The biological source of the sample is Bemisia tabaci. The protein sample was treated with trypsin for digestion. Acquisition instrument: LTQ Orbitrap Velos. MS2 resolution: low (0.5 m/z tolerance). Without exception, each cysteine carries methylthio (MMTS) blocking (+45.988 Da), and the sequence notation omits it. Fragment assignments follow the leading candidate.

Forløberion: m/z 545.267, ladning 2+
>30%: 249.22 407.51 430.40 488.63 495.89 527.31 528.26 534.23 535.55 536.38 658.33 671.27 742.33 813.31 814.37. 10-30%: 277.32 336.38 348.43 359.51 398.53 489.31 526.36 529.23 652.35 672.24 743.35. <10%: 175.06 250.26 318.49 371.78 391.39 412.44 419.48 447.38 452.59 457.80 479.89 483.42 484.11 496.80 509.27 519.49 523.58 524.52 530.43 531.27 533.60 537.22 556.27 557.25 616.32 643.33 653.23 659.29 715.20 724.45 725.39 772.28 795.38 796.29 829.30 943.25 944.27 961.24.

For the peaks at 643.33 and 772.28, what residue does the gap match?
gap=128.95; residue=glutamate (E); residue mass=129.04

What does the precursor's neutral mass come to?
Result 1088.519 Da; calc: (m/z − 1.00728) × 2.

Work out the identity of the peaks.
a2+ = 249.22; b2+ = 277.32; y6++ = 336.38; y7++ = 371.78; y8++ = 407.51; y9++ = 488.63; y5+ = 534.23; parent-H2O++ = 536.38; b5+ = 556.27; b6+ = 643.33; y6+ = 671.27; y6+ isotope = 672.24; y7-NH3+ = 725.39; y7+ = 742.33; y7+ isotope = 743.35; b7+ = 772.28; y8-H2O+ = 795.38; y8+ = 813.31; y8+ isotope = 814.37; b8+ = 829.30

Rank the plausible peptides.
LYAAHSEGNK 0.90

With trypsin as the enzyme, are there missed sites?
None were missed.

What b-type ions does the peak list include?
b2, b5, b6, b7 and b8.